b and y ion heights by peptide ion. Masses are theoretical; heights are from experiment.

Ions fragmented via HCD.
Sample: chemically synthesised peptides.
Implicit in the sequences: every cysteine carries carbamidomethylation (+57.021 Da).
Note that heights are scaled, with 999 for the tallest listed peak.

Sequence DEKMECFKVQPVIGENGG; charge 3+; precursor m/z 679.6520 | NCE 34
133.0608 999 y2
245.0768 457 b2
247.1037 671 y3
373.1718 143 b3
433.1678 114 y5
504.2122 385 b4
546.2518 157 y6
584.2623 157 b9²⁺
633.2549 414 b5
648.2916 856 b10²⁺
696.8179 185 b11²⁺
742.3730 257 y8
746.3522 557 b12²⁺
793.2855 157 b6
802.8942 171 b13²⁺
831.4049 185 b14²⁺
940.3539 285 b7
1068.4489 143 b8
1167.5173 143 b9
1295.5759 171 b10

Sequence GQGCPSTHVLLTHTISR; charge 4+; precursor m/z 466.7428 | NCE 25
186.0873 200 b2
243.1088 30 b3
307.1745 30 y5²⁺
375.2350 20 y3
414.2403 20 y7²⁺
455.5930 20 y12³⁺
470.7823 50 y8²⁺
476.2827 90 y4
487.9439 809 y13³⁺
520.3166 40 y9²⁺
541.2875 120 y14³⁺
560.2946 340 y15³⁺
588.8460 60 y10²⁺
613.3416 20 y5
639.3699 50 y11²⁺
682.8859 60 y12²⁺
714.3893 40 y6
731.4122 999 y13²⁺
827.4734 30 y7
940.5574 50 y8

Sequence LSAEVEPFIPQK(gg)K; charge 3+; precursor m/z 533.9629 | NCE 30
201.1234 60 b2
307.6847 310 y4²⁺
364.2267 20 y5²⁺
389.2507 100 y2
401.2031 40 b4
486.2873 90 y7²⁺
500.2715 50 b5
517.3093 30 y3
614.3621 999 y4
629.3141 140 b6
700.3826 10 y11²⁺
726.3668 80 b7
727.4461 60 y5
873.4352 180 b8
971.5673 140 y7
1100.6099 20 y8

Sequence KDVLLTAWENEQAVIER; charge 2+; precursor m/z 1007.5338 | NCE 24
175.1190 310 y1
244.1292 210 b2
304.1616 310 y2
343.1976 230 b3
417.2456 480 y3
456.2816 420 b4
516.3140 190 y4
569.3657 999 b5
587.3511 140 y5
670.4134 549 b6
715.4097 170 y6
741.4505 919 b7
844.4523 110 y7
927.5298 490 b8
958.4952 440 y8
1056.5724 260 b9
1087.5378 749 y9
1273.6172 969 y10
1344.6543 579 y11
1427.7166 100 b12
1445.7019 649 y12
1558.7860 90 y13

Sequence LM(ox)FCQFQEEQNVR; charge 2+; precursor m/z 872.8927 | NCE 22
175.1190 670 y1
261.1267 999 b2
274.1874 342 y2
388.2303 500 y3
408.1952 486 b3
516.2889 486 y4
568.2258 276 b4
645.3315 631 y5
669.2988 53 y10²⁺
696.2844 302 b5
742.8330 933 y11²⁺
774.3741 762 y6
816.3507 197 y12²⁺
843.3528 421 b6
902.4326 894 y7
971.4114 250 b7
1049.5011 841 y8
1100.4540 223 b8
1177.5596 526 y9
1229.4966 145 b9
1337.5903 421 y10
1484.6587 723 y11
1570.6665 53 b12

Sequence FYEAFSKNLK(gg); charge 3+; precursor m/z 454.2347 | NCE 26
261.1557 759 y1
311.1390 999 b2
352.2085 50 y5²⁺
374.2398 230 y2
425.7427 320 y6²⁺
440.1816 320 b3
461.2613 210 y7²⁺
511.2187 240 b4
525.7825 200 y8²⁺
607.3142 210 y9²⁺
616.3777 240 y4
703.4097 799 y5
850.4781 509 y6
873.4141 40 b7
921.5153 420 y7
987.4570 110 b8
1050.5579 70 y8
1100.5411 50 b9

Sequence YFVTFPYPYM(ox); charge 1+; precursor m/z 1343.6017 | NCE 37
166.0532 340 y1
311.1390 450 b2
329.1166 669 y2
410.2074 40 b3
426.1693 999 y3
511.2551 30 b4
589.2327 110 y4
686.2854 40 y5

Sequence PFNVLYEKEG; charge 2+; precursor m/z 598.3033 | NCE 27
205.0819 70 y2
245.1284 659 b2
333.1768 430 y3
359.1714 909 b3
458.2398 699 b4
462.2195 300 y4
496.2660 30 b8²⁺
549.7769 40 y9²⁺
560.7873 320 b9²⁺
571.3239 330 b5
625.2828 699 y5
734.3872 190 b6
738.3668 849 y6
837.4352 340 y7
863.4298 230 b7
951.4782 999 y8
991.5247 80 b8
1098.5466 679 y9

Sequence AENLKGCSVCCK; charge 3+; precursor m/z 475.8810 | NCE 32
147.1128 130 y1
201.0870 539 b2
234.0907 20 y3²⁺
283.6249 10 y4²⁺
307.1435 340 y2
315.1299 70 b3
428.2140 20 b4
467.1741 639 y3
499.7144 689 y8²⁺
556.2565 280 y9²⁺
566.2425 160 y4
613.2780 539 y10²⁺
653.2745 240 y5
677.7993 180 y11²⁺
813.3052 130 y6
860.3931 20 b8
870.3267 999 y7
998.4216 310 y8
1111.5057 20 y9

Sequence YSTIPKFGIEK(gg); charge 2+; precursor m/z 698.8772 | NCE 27
251.1026 60 b2
261.1557 130 y1
352.1503 100 b3
390.1983 40 y2
419.2289 40 b7²⁺
465.2344 30 b4
466.7636 100 y7²⁺
523.3057 20 y8²⁺
560.3038 20 y4
617.3455 30 y10²⁺
707.3723 40 y5
835.4672 20 y6
837.4505 10 b7
894.4720 10 b8
932.5200 999 y7
1007.5560 50 b9
1045.6040 60 y8
1136.5986 60 b10
1146.6517 90 y9
1233.6837 30 y10